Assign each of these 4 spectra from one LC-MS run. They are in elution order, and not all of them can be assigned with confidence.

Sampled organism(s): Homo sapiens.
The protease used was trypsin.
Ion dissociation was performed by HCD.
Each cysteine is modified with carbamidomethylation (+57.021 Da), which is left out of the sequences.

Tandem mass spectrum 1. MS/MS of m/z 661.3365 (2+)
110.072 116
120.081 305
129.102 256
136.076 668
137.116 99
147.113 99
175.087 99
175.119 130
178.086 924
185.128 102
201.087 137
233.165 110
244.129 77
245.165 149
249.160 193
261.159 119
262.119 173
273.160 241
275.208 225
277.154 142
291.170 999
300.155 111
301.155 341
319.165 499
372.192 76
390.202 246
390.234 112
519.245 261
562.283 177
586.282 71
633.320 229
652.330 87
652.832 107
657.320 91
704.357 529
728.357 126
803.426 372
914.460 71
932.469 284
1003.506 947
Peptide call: (ac)-YLAEVAAGDDKK (confident)
Calculated mass: 1320.6561 Da; Explained intensity: 79%; Taxon: Homo sapiens; Stretches of unproven order: Y1-L2, G8-D9
Fragment assignments: 129.10 y1-H2O; 136.08 imm Y; 147.11 y1; 178.09 a1; 185.13 LA internal; 201.09 AE internal; 244.13 DK internal; 275.21 y2; 291.17 a2; 300.16 AEV internal; 301.16 b2-H2O; 319.17 b2; 372.19 b3-H2O; 390.20 b3; 390.23 y3; 519.25 b4; 562.28 y5; 633.32 y6; 652.33 prec-H2O 2+; 652.83 prec-H2O 2+ M+1; 704.36 y7; 803.43 y8; 914.46 y9-H2O; 932.47 y9; 1003.51 y10

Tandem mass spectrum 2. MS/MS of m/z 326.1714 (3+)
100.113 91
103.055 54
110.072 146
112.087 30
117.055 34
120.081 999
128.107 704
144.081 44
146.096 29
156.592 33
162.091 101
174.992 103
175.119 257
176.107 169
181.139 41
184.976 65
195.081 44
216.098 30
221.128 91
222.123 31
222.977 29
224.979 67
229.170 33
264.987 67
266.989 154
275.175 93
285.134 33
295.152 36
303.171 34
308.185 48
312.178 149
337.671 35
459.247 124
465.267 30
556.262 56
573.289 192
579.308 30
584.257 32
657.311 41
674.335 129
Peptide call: (ac)-IFTNFHR (tentative); or (ac)-LFTNFHR (tentative)
The I/L forms fit the peaks equally well.
Fragment assignments under the best match: 110.07 imm H; 112.09 imm R-NH3; 120.08 imm F; 128.11 a1; 156.59 y2 2+; 175.12 y1; 216.10 TN internal; 275.18 a2; 285.13 FH internal; 295.15 y2-NH3; 303.17 b2; 312.18 y2; 337.67 y5 2+; 459.25 y3; 556.26 y4-NH3; 573.29 y4; 657.31 y5-NH3; 674.34 y5

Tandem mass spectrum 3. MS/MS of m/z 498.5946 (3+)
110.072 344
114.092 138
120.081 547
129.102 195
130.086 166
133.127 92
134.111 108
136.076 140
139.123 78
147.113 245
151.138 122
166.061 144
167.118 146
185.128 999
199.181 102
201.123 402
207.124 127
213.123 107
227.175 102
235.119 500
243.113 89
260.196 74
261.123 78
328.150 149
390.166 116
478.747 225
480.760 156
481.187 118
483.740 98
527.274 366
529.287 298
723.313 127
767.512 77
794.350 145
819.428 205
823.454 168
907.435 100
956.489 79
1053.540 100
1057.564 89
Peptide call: (ac)-AVDIPHMDIEALK (confident)
Calculated mass: 1492.7596 Da; Explained intensity: 46%; Taxon: Homo sapiens; Stretches of unproven order: A1-V2, M7-A11
Fragment assignments: 110.07 imm H; 129.10 y1-H2O; 130.09 y1-NH3; 147.11 y1; 185.13 a2; 213.12 b2; 260.20 y2; 328.15 b3; 478.75 y8 2+; 481.19 PHMD internal; 527.27 y9 2+; 723.31 PHMDIE internal; 819.43 y7; 956.49 y8; 1053.54 y9

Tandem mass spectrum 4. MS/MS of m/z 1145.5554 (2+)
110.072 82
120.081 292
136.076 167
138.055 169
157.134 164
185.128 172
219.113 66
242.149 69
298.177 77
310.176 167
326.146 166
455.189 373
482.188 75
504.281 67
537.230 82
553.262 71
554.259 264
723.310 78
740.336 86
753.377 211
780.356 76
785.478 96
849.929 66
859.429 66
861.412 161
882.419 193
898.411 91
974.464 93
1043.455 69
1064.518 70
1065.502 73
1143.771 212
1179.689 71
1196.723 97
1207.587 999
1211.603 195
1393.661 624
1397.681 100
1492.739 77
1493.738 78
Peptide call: ALGTPNNEVWPEVESLQDYK selected as M+1 (fairly confident)
Calculated mass: 2288.0961 Da; Explained intensity: 64%; Taxon: Homo sapiens; Stretches of unproven order: A1-L2, T4-E8, P11-V13, S15-L16, Q17-D18, Y19-K20
Fragment assignments: 136.08 imm Y; 157.13 a2; 185.13 b2; 242.15 b3; 310.18 y2; 326.15 PNN internal; 455.19 PNNE internal; 553.26 y4; 554.26 PNNEV internal; 740.34 PNNEVW internal; 753.38 y6; 780.36 b8-NH3; 882.42 y7; 1064.52 b10-H2O; 1065.50 b10-NH3; 1207.59 y10; 1393.66 y11; 1492.74 y12; 1493.74 y12 M+1